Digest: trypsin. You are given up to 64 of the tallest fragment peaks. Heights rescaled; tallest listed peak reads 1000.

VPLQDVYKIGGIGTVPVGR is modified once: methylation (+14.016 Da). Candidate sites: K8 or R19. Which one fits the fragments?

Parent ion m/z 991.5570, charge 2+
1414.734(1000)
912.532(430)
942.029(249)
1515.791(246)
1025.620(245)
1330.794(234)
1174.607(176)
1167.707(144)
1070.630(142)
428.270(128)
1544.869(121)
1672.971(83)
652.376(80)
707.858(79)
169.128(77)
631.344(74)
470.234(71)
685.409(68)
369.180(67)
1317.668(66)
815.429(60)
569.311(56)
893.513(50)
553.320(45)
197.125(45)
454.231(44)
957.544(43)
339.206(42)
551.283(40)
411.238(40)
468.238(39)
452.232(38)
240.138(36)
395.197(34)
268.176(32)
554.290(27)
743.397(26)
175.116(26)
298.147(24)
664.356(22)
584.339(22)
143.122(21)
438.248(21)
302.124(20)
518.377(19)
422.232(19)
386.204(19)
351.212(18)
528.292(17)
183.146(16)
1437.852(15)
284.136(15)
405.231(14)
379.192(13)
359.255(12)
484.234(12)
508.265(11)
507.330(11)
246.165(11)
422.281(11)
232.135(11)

With the modification at K8, the peptide reads VPLQDVYK(me)IGGIGTVPVGR. Evidence: y10 at 912.532, y11 at 1025.620 and b9 at 1070.630. Fits K8. Does not fit R19.

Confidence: 90%
Fragment annotation:
mz,ion
175.116,y1
197.125,b2
339.206,int. PLQ
411.238,y4-17
454.231,int. PLQD
652.376,b6
685.409,y7
815.429,b7
893.513,y17^2
912.532,y10
942.029,y18^2
957.544,b8
1025.620,y11
1070.630,b9
1167.707,y12
1330.794,y13
1544.869,y15
1672.971,y16